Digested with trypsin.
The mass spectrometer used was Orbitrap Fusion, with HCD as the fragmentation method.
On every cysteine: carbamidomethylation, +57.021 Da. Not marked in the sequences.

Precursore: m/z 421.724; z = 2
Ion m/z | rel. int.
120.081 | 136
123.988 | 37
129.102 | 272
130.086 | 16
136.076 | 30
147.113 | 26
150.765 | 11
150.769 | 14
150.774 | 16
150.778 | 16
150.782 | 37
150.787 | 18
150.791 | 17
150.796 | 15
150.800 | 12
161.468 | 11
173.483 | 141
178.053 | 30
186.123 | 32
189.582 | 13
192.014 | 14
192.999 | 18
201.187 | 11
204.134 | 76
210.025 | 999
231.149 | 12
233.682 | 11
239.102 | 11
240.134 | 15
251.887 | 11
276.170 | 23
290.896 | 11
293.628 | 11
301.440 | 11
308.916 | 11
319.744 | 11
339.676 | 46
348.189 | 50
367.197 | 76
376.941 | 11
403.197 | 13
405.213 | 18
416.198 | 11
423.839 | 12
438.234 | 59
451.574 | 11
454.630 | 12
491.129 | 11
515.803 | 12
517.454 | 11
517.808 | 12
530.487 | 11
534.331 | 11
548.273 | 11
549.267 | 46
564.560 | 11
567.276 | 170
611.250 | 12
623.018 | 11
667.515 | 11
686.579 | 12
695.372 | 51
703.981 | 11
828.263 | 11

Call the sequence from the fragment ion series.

For precursor m/z 421.724 and charge 2+: neutral mass 841.433 Da.

y series, read from the C-terminus, beginning at water plus a proton (19.018):
y1 147.113: +128.095 = K
y2 204.134: +57.021 = G
y3 367.197: +163.063 = Y
y4 438.234: +71.037 = A
y5 567.276: +129.042 = E
y6 695.372: +128.096 = K
From the final y ion to the full peptide (MH+): 147.07 = F

b ions in order from the N-terminus, measured from a proton (1.007):
b2 276.170: +275.163 = a gap (could be F + K, in either order)
b3 405.213: +129.043 = E

Result: FKEAYGK, 841.433 Da (calculated).

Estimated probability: 99%
Fragment annotation: 120.08 [Imm-F], 129.10 [y1-H2O], 130.09 [y1-NH3], 136.08 [Imm-Y], 147.11 [y1], 186.12 [y2-H2O], 204.13 [y2], 276.17 [b2], 339.68 [y6-NH3²⁺], 348.19 [y6²⁺], 367.20 [y3], 405.21 [b3], 438.23 [y4], 549.27 [y5-H2O], 567.28 [y5], 695.37 [y6]